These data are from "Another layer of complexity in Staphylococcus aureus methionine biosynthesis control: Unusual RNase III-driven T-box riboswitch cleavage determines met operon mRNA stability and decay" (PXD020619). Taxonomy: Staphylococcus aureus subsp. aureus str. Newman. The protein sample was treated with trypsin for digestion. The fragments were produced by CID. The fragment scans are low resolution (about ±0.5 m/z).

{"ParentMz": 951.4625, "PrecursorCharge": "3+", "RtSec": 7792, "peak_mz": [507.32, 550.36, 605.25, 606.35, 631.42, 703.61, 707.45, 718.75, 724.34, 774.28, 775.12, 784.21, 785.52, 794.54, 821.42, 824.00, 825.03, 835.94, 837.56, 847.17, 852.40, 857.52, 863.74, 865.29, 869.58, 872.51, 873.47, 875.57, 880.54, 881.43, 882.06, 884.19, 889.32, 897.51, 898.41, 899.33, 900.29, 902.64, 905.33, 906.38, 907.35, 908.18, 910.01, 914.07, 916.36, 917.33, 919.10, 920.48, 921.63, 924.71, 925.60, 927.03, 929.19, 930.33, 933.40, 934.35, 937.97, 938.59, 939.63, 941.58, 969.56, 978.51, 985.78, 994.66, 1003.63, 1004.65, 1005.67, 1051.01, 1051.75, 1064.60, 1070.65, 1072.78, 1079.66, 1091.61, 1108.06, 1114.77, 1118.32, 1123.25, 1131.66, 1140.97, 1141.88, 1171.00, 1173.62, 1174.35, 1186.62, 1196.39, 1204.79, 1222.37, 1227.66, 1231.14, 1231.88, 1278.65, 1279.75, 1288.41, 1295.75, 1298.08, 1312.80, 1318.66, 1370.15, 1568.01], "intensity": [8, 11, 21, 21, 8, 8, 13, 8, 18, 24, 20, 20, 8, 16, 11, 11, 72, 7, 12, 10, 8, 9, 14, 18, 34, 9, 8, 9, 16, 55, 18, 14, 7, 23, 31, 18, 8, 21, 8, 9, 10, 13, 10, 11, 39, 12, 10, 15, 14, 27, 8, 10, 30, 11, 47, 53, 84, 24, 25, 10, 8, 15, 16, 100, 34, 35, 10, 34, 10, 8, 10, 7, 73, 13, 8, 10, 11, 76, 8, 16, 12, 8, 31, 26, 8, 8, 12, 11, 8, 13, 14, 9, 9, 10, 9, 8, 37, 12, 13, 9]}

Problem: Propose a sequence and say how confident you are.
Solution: LDYDTSGLLLLTNDGEFTNLM[Oxidation]THPR
How sure: firm, 99%

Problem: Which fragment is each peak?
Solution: y10 2+ (631.42); y11 (1318.66); y13 2+ (774.28); y14 2+ (825.03); y15 2+ (881.43); y16 2+ (937.97); y17 2+ (994.66); y18 2+ (1051.01); y19 2+ (1079.66); y20 2+ (1123.25); y21 2+ (1173.62); y22 2+ (1231.14); y23 2+ (1312.80); y24 2+ (1370.15); b4 (507.32); b8 (865.29); b9 (978.51); b10 (1091.61); b11 (1204.79); b17 2+ (934.35); b11-H2O (1186.62)

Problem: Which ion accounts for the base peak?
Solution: That's y17 2+ at m/z 994.66, in other words the last 17 residues (LLLTNDGEFTNLMTHPR), charge 2+.

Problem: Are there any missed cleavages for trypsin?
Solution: No, none.

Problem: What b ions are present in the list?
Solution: b4, b8, b9, b10, b11 and b17.